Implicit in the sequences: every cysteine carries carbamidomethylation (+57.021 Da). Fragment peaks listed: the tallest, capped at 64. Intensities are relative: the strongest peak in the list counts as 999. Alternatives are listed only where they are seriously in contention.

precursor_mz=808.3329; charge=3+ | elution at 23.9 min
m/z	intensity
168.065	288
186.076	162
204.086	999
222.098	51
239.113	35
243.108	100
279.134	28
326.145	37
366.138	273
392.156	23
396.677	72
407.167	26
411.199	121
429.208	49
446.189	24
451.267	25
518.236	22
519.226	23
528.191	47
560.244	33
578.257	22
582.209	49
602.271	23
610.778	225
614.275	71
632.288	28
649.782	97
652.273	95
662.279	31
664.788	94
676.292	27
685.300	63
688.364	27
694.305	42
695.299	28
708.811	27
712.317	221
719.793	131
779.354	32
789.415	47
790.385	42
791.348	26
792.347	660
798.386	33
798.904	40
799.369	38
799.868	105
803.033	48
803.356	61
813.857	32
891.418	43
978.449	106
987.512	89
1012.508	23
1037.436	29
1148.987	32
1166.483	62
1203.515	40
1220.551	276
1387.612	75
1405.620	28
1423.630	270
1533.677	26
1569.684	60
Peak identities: 582.209 -> y4, 695.299 -> y5 +L, 792.347 -> y6 +P, 396.677 -> y6^2, 891.418 -> y7 +V, 978.449 -> y8 +S, 243.108 -> b2 +NQ, 429.208 -> b4 +SV, 411.199 -> b4-H2O, 168.065 -> oxonium HexNAc-2H2O, 186.076 -> oxonium HexNAc-H2O, 204.086 -> oxonium HexNAc, 366.138 -> oxonium HexHexNAc, 528.191 -> oxonium Hex2HexNAc, 610.778 -> Y0^2, 712.317 -> Y1^2, 813.857 -> Y2^2, 1220.551 -> Y0, 1423.630 -> Y1, 1569.684 -> Y1+Fuc
Peptide matches:
1) N[Glycan:HexNAc2Hex4Fuc1]QSVPLSCCR isolated at M+2 (90%)
Mods: an N-glycan of composition HexNAc2Hex4Fuc1 on N1
Molecular formula: C93H157N19O51S2
Intensity explained: 67%
Bond coverage: 5 of 9
Source protein: Tetraspanin-3 (TSPAN3, O60637)
Residues: 167-176
Measured neutral mass: 2421.977 Da (M+2 peak)

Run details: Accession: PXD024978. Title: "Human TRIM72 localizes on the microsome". The sample under study is from Homo sapiens. Recorded for this sample: strain: HEK293T; material: TRIM72-bound microvesicle fraction (size exclusion chromatography); genotype: overexpression of 2xStrep-tagged human TRIM72; time: 48 h after transfection; extract: streptactin affinity purification and size exclusion fraction, FASP digest. The proteins had been digested by trypsin. Mass spectrometer: Q Exactive. Fragmentation method: HCD.